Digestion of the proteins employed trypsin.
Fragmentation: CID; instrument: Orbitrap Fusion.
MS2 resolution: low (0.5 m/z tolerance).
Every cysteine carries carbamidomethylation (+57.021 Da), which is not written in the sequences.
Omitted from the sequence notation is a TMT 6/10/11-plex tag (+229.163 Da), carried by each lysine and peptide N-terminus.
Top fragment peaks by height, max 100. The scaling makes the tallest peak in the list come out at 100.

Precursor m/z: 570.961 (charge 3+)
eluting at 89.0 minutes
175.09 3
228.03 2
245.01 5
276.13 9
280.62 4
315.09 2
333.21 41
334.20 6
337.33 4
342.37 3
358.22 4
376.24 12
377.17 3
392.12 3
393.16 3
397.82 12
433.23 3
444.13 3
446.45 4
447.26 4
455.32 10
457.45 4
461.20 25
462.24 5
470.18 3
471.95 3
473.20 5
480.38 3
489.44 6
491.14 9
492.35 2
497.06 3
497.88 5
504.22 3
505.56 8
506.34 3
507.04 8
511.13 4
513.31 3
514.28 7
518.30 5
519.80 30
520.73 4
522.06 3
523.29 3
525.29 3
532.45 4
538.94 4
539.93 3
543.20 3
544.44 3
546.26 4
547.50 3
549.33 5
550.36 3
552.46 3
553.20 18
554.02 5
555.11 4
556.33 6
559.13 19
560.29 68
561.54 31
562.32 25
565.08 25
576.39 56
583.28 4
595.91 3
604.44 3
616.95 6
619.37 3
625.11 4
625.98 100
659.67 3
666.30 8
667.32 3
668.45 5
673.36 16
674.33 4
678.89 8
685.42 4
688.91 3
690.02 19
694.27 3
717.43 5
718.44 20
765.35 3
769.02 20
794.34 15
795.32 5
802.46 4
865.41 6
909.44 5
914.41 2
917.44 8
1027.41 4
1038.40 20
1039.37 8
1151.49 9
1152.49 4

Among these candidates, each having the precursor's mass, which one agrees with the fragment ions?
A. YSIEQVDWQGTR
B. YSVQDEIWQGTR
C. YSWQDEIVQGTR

C. Counting the matched b and y ions gives 7 for A, 7 for B and 19 for C.

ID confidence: confident, 99%
Marked peaks:
175.09  y(1) +R
276.13  y(2) +T
333.21  y(3) +G
461.20  y(4) +Q
560.29  y(5) +V
673.36  y(6) +I
802.46  y(7) +E
917.44  y(8) +D
523.29  y(9)++ +Q
393.16  b(1) +Y
666.30  b(3) +SW
794.34  b(4) +Q
397.82  b(4)++
909.44  b(5) +D
455.32  b(5)++
1038.40  b(6) +E
519.80  b(6)++
1151.49  b(7) +I
576.39  b(7)++
625.98  b(8)++ +V
690.02  b(9)++ +Q
718.44  b(10)++ +G
769.02  b(11)++ +T
315.09  y(3)-H2O
565.08  parent-H2O+++
667.32  b(3) isotope
674.33  y(6) isotope
795.32  b(4) isotope
1039.37  b(6) isotope
1152.49  b(7) isotope